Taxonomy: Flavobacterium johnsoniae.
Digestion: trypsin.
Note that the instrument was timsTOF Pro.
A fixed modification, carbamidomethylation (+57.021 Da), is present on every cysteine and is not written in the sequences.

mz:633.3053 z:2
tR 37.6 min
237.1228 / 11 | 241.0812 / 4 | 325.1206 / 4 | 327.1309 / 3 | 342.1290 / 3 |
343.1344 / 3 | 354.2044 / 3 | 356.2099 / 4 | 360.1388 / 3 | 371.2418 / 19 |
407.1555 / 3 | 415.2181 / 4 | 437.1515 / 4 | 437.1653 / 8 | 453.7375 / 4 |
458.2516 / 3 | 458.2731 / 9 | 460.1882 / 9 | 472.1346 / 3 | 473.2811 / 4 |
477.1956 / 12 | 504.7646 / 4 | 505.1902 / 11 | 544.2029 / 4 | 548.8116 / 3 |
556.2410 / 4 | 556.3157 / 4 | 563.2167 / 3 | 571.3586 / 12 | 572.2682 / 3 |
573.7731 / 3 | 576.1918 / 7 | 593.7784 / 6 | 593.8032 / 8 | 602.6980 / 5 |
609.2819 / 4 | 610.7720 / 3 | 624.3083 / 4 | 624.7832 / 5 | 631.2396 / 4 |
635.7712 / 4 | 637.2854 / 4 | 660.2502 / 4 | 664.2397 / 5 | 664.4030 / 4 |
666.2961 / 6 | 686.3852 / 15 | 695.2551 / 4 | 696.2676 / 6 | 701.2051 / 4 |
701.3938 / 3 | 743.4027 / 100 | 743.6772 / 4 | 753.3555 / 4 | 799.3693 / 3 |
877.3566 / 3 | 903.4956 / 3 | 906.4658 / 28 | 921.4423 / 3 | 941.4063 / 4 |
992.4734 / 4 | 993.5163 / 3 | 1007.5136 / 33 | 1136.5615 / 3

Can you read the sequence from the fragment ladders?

The uncharged mass of the precursor at m/z 633.3053 (2+) is 1264.596 Da.

With water plus a proton (19.018) as the starting point, the y ladder from the C-terminus reads:
y? 371.2418: +352.2240 = a stretch that the mass alone does not identify
y? 458.2731: +87.0313 = S
y? 571.3586: +113.0855 = L/I
y? 686.3852: +115.0266 = D
y? 743.4027: +57.0175 = G
y? 906.4658: +163.0631 = Y
y? 1007.5136: +101.0478 = T
y? 1136.5615: +129.0479 = E
From the end of the y ladder to the whole peptide (MH+): 129.04 = E

We read the b series from the N-terminus, starting from a proton (1.007):
b? 360.1388: +359.1315 = a stretch that the mass alone does not identify
b? 695.2551: +335.1163 = a stretch that the mass alone does not identify

Together the steps give EETYGDLS(352.2240 Da), with each open stretch written as its mass. Any L could be I.

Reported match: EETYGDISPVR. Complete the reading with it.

352.2240: PVR, 352.222 by calculation
Whole peptide: calculated 1264.594 Da, measured 1264.596.

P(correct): 0.99
Assignments:
m/z 743.4027: y7
m/z 1007.5136: y9
m/z 906.4658: y8
m/z 371.2418: y3
m/z 686.3852: y6
m/z 571.3586: y5
m/z 505.1902: b4-H2O
m/z 458.2731: y4
m/z 437.1653: TYGD internal
m/z 624.7832: precursor-NH3²⁺
m/z 695.2551: b6
m/z 241.0812: b2-H2O
m/z 453.7375: y8²⁺
m/z 624.3083: precursor-H2O²⁺
m/z 360.1388: b3
m/z 877.3566: b8-H2O
m/z 1136.5615: y10
m/z 342.1290: b3-H2O